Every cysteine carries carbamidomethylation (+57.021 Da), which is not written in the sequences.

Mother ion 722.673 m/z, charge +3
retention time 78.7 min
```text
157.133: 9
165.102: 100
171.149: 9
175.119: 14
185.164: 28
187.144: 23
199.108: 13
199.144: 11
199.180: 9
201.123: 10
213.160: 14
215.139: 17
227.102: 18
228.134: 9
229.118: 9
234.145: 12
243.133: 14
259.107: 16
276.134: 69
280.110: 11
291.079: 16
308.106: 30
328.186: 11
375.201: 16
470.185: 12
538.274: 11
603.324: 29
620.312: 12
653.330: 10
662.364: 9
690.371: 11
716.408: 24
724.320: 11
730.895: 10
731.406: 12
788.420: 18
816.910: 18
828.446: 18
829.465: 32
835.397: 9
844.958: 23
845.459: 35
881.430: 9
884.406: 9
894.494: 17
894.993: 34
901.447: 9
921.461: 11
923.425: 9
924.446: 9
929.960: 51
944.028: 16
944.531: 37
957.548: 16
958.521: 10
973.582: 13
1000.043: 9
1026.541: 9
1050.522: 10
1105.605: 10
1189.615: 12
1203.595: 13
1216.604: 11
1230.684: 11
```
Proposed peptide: FCPEAGDSLYNHLSEVLSK [90%]
Elemental formula: C95H144N24O32S | Calculated mass: 2165.0099 Da | Intensity explained: 19% | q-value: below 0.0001 | Order not fixed by the main ion series: F1-C2, A5-L9, N11-L13, S14-L17, S18-K19
Fragment annotation:
y4-NH3^2 215.139
y2 234.145
a2 280.110
b2 308.106
y17^3 620.312
y6 662.364
y15^2 816.910
y16^2 881.430
y8-H2O 894.494
y17-NH3^2 921.461
y17^2 929.960
y9 1026.541
y10 1189.615

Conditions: This one is from Nasonia vitripennis. Proteolytic enzyme: trypsin. Analysis was carried out on Q Exactive HF.